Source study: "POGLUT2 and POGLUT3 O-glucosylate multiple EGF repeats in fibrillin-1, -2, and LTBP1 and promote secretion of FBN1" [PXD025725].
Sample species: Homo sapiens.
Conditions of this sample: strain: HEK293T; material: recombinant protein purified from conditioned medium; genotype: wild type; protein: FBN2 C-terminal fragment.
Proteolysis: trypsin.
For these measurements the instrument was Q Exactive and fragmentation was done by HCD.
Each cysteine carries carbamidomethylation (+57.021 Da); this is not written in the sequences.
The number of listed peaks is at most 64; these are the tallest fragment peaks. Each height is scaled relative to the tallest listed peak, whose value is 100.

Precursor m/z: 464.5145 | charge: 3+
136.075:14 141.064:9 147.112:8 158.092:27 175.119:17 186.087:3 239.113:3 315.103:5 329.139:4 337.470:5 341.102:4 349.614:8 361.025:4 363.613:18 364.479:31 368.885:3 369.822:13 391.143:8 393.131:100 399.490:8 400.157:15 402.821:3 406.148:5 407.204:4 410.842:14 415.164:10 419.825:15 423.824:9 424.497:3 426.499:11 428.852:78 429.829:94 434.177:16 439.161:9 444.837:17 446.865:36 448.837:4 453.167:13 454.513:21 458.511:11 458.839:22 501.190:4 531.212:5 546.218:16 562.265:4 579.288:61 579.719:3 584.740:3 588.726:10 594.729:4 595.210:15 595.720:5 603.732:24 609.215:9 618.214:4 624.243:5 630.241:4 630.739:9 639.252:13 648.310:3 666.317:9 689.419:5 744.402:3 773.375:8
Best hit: NADCINSPGSYR with a calcium ion in place of two protons (+37.947 Da) (unlocalised), tentative
Precursor neutral mass: 1390.522 Da
Fragment assignments:
136.075	imm. Y
158.092	a2
175.119	y1
186.087	b2
402.821	y10+++
407.204	y3-H2O
426.499	y11+++
458.511	precursor-H2O+++
458.839	precursor-NH3+++
562.265	y5-NH3
579.288	y5
594.729	y10-H2O++
595.210	y10-NH3++
603.732	y10++
630.241	y11-H2O++
630.739	y11-NH3++
639.252	y11++
648.310	y6-H2O
666.317	y6